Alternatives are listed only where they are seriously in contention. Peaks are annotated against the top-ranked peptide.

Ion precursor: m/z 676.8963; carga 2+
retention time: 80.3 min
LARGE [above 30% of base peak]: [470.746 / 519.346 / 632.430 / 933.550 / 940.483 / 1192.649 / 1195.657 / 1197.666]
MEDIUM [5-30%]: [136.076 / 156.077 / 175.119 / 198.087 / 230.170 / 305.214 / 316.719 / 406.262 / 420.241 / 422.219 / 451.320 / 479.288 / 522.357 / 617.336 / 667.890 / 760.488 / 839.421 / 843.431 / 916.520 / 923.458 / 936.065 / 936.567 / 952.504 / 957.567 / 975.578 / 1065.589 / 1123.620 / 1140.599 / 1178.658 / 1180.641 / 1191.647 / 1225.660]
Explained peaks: [(175.119, "y1"), (933.550, "y8"), (420.241, "b1"), (839.421, "b5"), (952.504, "b6"), (1065.589, "b7"), (916.520, "y8-NH3"), (667.890, "precursor-H2O++"), (136.076, "Y immonium"), (305.214, "intact tag")]
Match: [TMTpro]-DQGAYLILR, confident, 99%
Modifications: a TMTpro tag on the N-terminus; Formula: C55[13C]7H102N14[15N]2O17; Monoisotopic mass: 1351.7784 Da; Precursor mass error: -0.3 ppm; Bonds covered: 5 of 8; Organism: Homo sapiens; Observed mass: 1351.778 Da

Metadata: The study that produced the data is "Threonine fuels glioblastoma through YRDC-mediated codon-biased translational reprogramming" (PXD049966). Sample organism: Homo sapiens. Conditions of this sample: strain: GSC456; material: glioblastoma stem cells; health: glioblastoma; fraction: 04. Protease: trypsin. Acquisition: HCD on Orbitrap Fusion Lumos.